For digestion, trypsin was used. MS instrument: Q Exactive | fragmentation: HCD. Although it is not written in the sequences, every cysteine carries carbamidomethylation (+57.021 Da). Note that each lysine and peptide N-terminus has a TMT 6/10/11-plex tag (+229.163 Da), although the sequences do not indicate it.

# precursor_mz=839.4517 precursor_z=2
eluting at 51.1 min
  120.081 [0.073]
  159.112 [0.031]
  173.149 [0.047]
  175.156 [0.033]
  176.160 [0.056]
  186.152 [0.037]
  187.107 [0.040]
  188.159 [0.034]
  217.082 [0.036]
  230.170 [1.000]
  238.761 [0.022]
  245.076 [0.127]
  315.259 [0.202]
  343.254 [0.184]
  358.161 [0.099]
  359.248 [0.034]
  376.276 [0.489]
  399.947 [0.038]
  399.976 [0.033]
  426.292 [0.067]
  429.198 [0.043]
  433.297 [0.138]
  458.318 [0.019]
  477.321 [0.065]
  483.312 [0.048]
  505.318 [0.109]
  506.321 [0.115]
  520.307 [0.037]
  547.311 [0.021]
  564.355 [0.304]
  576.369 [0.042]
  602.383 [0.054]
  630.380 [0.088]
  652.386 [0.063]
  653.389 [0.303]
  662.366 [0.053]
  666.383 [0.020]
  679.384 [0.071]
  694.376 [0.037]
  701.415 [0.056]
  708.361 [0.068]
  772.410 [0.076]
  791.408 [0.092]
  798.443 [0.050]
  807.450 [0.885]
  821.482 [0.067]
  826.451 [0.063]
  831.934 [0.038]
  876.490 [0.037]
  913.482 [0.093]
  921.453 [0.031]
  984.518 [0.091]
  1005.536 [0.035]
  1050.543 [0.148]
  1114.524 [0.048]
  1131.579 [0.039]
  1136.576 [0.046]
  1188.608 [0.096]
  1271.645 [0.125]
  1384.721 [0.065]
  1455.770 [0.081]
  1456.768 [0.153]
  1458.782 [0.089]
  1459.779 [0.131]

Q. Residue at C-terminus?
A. The residue is lysine (K).

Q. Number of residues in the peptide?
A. 11 residues in total.

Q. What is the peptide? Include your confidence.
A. LM[+15.9949]GFASFDSTK (very high)

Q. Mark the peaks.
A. 120.081 -> Imm-F, 230.170 -> cleaved tag, 315.259 -> a1+, 343.254 -> b1+, 359.248 -> y1-NH3+, 376.276 -> y1+, 426.292 -> b2-CH4SO+, 477.321 -> y2+, 483.312 -> b3-CH4SO+, 547.311 -> b3+, 564.355 -> y3+, 630.380 -> b4-CH4SO+, 666.383 -> a4+, 679.384 -> y4+, 694.376 -> b4+, 701.415 -> b5-CH4SO+, 807.450 -> prec-CH4SO++, 826.451 -> y5+, 913.482 -> y6+, 984.518 -> y7+, 1050.543 -> b8-CH4SO+, 1131.579 -> y8+, 1188.608 -> y9+, 1271.645 -> y10-CH4SO+

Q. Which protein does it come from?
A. U4/U6.U5 small nuclear ribonucleoprotein 27 kDa protein (Snrnp27, A6IAY9), residues 106 to 116.

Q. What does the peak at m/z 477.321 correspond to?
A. The m/z 477.321 peak is y2+, meaning the last 2 residues (TK), charge 1+.